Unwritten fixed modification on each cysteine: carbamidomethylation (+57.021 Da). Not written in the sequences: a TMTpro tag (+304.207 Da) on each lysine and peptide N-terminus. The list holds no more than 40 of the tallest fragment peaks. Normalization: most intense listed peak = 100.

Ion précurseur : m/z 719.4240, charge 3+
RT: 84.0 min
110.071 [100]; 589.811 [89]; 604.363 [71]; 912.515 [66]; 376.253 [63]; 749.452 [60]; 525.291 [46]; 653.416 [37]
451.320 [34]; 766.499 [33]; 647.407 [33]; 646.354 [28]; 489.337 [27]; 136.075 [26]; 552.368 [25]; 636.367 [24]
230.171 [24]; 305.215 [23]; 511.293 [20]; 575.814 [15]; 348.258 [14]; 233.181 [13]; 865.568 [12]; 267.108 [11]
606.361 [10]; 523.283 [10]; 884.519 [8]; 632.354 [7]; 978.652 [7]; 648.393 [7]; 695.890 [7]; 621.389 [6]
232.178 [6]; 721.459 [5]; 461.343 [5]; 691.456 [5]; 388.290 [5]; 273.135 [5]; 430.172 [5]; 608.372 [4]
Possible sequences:
- W[Dioxidation]LLYHELVLTTK (0.90)
Modified residues: dioxidation on W1 | Chemical formula: C90[13C]14H164N18[15N]4O26 | Share of listed intensity explained: 66% | Backbone bonds with an ion: 11 of 11 | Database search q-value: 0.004 | From protein: Pre-mRNA-splicing factor ATP-dependent RNA helicase DHX16 (DHX16, O60231) | Location: 983-994 | Taxon: Homo sapiens | Neutral mass: 2155.250 Da
Ions assigned:
- 110.071: Imm-H
- 136.075: Imm-Y
- 267.108: internal HE
- 305.215: tag ion
- 430.172: internal YHE
- 451.320: y1
- 523.283: b1
- 525.291: b5^2
- 552.368: y2
- 589.811: b6^2
- 608.372: a2
- 636.367: b2
- 646.354: b7^2
- 653.416: y3
- 695.890: b8^2
- 721.459: a3
- 749.452: b3
- 766.499: y4
- 865.568: y5
- 884.519: a4
- 912.515: b4
- 978.652: y6

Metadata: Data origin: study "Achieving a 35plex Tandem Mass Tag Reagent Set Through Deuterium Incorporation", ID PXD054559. Sample from Homo sapiens. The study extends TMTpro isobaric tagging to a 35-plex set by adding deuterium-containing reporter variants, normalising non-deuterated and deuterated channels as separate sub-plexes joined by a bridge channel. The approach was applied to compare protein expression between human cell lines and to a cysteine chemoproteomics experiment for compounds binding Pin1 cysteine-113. The digest was prepared with trypsin. Dissociation method: HCD.